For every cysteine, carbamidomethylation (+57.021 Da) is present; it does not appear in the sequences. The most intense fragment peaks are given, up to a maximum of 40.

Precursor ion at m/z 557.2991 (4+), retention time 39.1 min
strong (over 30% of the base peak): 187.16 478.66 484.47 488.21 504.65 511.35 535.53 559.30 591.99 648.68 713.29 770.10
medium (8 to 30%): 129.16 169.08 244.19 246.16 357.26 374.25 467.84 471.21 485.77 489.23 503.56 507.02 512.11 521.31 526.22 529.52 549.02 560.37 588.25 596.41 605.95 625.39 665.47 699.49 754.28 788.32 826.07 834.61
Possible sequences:
- TLPDRHVHLILENEANQAR	0.99
PTMs: none
Precursor mass error: +0.4 ppm
Backbone bonds with an ion: 12 of 18
Residues the ladder does not order: T1-R5, V7-H8, A18-R19
Ions assigned: 246.16 -> y2 | 374.25 -> y3 | 488.21 -> y4 | 559.30 -> y5 | 754.28 -> y13(2+) | 549.02 -> y14(3+) | 478.66 -> b8(2+) | 535.53 -> b9(2+) | 591.99 -> b10(2+) | 648.68 -> b11(2+) | 713.29 -> b12(2+) | 770.10 -> b13(2+) | 834.61 -> b14(2+) | 471.21 -> y4-NH3 | 187.16 -> a2 | 357.26 -> y3-NH3 or b9(3+) | 489.23 -> y4+i | 560.37 -> y5+i

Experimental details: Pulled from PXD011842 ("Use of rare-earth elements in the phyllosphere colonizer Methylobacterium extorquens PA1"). The sample originates from Methylorubrum extorquens PA1. Experimental condition: strain: PA1; material: bacterial cells. The sample was digested using trypsin. Recorded with HCD fragmentation (instrument: Orbitrap Fusion). Fragment m/z values are accurate only to about 0.5.